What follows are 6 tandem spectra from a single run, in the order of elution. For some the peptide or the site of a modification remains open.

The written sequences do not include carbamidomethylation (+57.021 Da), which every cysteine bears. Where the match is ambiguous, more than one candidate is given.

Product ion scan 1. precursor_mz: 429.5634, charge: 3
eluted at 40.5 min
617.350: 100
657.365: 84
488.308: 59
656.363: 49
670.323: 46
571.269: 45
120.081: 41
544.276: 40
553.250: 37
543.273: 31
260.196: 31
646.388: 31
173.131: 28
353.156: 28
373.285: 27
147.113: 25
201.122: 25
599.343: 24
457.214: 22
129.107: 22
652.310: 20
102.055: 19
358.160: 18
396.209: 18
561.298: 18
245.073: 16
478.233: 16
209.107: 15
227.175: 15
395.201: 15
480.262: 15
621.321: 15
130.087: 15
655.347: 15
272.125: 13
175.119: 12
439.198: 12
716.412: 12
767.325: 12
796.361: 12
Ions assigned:
147.113,y1 +K
260.196,y2 +L
373.285,y3 +L
488.308,y4 +D
617.350,y5 +E
716.412,y6 +V
457.214,b4
571.269,b5 +N
670.323,b6 +V
130.087,y1-NH3
599.343,y5-H2O
561.298,y10-H2O(2+)
553.250,b5-H2O
652.310,b6-H2O
227.175,int(LL)
353.156,int(HTN)
358.160,int(EDL)
102.055,imm. E
120.081,imm. F
Candidates:
1. FAHTNVEDLLK - 99%
Modifications: none; Formula: C58H91N15O18; Bonds covered: 7 of 10

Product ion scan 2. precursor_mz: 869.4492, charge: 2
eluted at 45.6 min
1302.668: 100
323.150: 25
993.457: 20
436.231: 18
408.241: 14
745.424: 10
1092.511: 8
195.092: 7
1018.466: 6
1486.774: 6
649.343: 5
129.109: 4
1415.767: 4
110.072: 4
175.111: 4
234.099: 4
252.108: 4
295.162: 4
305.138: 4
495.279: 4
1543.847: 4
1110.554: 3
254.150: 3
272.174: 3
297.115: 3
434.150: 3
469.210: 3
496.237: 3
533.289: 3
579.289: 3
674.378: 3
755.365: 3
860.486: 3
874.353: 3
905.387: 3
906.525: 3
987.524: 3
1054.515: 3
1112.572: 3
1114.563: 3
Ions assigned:
579.289,y4
993.457,y8
1092.511,y9 +V
1302.668,y11 +PI
1415.767,y12 +I
1486.774,y13 +A
252.108,b3 +HGG
323.150,b4 +A
436.231,b5 +I
533.289,b6 +P
745.424,b8 +IV
234.099,b3-H2O
305.138,b4-H2O
110.072,imm. H
Candidates:
1. HGGAIPIVPTSEFQER - 90%
Modifications: none; Formula: C77H120N22O24; Bonds covered: 7 of 15

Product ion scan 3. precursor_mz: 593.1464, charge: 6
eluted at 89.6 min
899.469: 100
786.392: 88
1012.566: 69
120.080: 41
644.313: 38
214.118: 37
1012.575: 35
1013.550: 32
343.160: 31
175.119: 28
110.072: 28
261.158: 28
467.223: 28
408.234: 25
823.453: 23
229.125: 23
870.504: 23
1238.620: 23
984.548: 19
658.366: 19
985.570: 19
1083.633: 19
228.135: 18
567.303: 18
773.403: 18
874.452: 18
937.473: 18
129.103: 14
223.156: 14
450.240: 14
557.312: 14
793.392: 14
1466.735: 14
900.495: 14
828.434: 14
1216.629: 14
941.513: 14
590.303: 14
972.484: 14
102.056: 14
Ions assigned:
261.158,y2 +NK
658.366,y5 +HIF
773.403,y6 +D
874.452,y7 +T
937.473,y15(2+)
786.392,b7
899.469,b8 +L
450.240,b8(2+)
1012.566,b9 +L
129.103,y1-H2O
590.303,precursor-NH3(6+)
214.118,int(VN)
228.135,int(NL)
343.160,int(NVE)
102.056,imm. E
110.072,imm. H
120.080,imm. F
Candidates:
1. AAQRFPDLLVNVENLDIEHYTKLTDHIFNK - 90%
Modifications: none; Formula: C161H249N43O48; Bonds covered: 8 of 29

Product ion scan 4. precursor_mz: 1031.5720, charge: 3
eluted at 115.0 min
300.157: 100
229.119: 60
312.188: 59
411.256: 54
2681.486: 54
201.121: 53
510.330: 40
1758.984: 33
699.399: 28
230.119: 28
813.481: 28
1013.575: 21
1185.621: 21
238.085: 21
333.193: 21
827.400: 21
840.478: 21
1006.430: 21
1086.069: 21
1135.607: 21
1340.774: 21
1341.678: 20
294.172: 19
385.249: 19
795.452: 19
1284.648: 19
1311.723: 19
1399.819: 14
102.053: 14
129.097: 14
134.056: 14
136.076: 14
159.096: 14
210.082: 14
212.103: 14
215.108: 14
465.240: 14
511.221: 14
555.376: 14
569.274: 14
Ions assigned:
385.249,y3 +LPR
1086.069,y22(2+)
1135.607,y23(2+) +V
1340.774,y27(2+)
229.119,b2 +DL
300.157,b3 +A
201.121,a2
312.188,int(LPT)
411.256,int(PTIV)
510.330,int(PTIVV)
102.053,imm. E
Candidates:
1. DLALPTIVVIGDQSSGKSSVLEALSGVALPR - 60%
2. something else - 40%

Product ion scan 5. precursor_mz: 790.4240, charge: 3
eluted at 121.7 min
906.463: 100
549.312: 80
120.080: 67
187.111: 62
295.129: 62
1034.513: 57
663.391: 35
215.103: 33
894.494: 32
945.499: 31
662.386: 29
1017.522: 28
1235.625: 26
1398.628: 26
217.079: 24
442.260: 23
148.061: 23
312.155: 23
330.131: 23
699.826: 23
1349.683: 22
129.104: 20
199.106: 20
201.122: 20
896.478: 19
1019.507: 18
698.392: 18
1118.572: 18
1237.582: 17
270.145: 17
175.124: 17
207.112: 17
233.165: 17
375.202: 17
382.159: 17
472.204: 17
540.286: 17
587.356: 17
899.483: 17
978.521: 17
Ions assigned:
148.061,y1 +E
295.129,y2 +F
382.159,y3 +S
201.122,b2 +IS
945.499,b9
894.494,b16(2+)
312.155,b3-H2O
698.392,b13-H2O(2+)
375.202,int(LNF)
120.080,imm. F
Candidates:
1. ISEASDTKLKQIVLNFISSFE - 90%
Modifications: none; Formula: C107H173N25O35; Bonds covered: 6 of 20

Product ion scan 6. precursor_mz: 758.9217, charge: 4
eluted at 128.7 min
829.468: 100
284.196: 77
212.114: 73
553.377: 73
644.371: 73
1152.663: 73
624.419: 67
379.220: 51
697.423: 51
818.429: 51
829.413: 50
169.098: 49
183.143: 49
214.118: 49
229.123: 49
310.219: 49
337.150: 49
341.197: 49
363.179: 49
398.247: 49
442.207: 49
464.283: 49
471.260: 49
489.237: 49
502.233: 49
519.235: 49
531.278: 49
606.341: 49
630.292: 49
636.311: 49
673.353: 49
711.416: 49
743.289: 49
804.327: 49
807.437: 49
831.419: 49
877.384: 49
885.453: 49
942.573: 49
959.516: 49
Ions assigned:
531.278,y5
644.371,y6 +L
829.468,y8 +NA
1152.663,y11 +PIL
284.196,b3 +IVA
553.377,b6 +VIG
624.419,b7 +A
Candidates:
1. IVAVIGAVVDVQFDEDLPPILNALEVAGR - 90%
Modifications: none; Formula: C138H226N34O42; Bonds covered: 7 of 28

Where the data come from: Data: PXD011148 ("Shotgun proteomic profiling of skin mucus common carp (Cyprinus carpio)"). Organism of origin: Cyprinus carpio. The study examines how common carp skin mucus proteins change after exposure to the ciliate parasite Ichthyophthirius multifiliis. Fish were exposed by cohabitation with naturally infected gourami, and their skin mucus was sampled at 1 and 9 days post-exposure, alongside non-exposed controls (3 fish per group). Experimental condition: material: skin mucus; treatment: Ichthyophthirius multifiliis exposure by cohabitation; time: 9 days post-exposure; group: exposed 9 days. Proteolysis was carried out with trypsin. The instrument was TripleTOF 5600.